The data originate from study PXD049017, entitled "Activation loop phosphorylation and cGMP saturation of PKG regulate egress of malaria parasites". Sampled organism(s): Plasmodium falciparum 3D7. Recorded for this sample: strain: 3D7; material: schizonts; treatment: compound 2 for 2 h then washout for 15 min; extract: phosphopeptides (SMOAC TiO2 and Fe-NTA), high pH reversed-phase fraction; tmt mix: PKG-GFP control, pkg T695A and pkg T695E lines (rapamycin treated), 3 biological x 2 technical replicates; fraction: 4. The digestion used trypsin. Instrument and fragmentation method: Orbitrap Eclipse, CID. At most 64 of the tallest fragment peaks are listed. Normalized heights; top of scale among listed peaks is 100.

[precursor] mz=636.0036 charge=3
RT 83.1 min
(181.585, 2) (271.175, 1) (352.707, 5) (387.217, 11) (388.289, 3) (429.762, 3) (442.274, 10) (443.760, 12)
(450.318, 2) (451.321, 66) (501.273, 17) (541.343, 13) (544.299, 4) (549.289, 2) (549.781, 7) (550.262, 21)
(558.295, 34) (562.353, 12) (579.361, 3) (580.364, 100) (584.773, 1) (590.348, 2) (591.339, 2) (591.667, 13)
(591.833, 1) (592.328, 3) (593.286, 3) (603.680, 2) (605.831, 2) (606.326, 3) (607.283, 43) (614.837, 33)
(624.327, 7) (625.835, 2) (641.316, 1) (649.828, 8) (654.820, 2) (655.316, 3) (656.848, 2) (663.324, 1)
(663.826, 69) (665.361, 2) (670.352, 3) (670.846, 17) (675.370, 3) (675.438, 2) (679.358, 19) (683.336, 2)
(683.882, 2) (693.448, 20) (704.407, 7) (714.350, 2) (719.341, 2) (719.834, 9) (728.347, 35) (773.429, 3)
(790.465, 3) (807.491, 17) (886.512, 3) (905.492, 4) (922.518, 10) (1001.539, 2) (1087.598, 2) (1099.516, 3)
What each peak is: y1 451.321, y2 580.364, y3 693.448, y4 807.491, y5 922.518, y8++ 683.336, b1 442.274, b2 541.343, b2++ 271.175, b3 704.407, b3++ 352.707, b6 1099.516, b6++ 550.262, b7++ 607.283, b8++ 663.826, b9++ 728.347, y2-H2O 562.353, y3-H2O 675.438, y4-NH3 790.465, y5-NH3 905.492, y7-NH3++ 593.286, y9-H3PO4++ 683.882, b4-H3PO4 773.429, b4-H3PO4++ 387.217, b5-H3PO4 886.512, b5-H3PO4++ 443.760, b6-H3PO4 1001.539, b6-H3PO4++ 501.273, b7-H3PO4++ 558.295, b8-H3PO4++ 614.837, b8-H2O++ 654.820, b8-NH3++ 655.316, b9-H3PO4++ 679.358, b9-H2O++ 719.341, b9-NH3++ 719.834
Peptide matches:
#1 [TMTpro]-HVYS[Phospho]LDNLEK[TMTpro]: very strong
Modified residues: a TMTpro tag on the N-terminus, phosphorylation on S4 and a TMTpro tag on K10 | Error: -0.2 ppm | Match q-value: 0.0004 | Source protein: Uncharacterized protein (PF3D7_1308400, C0H5A6) | Measured neutral mass: 1904.989 Da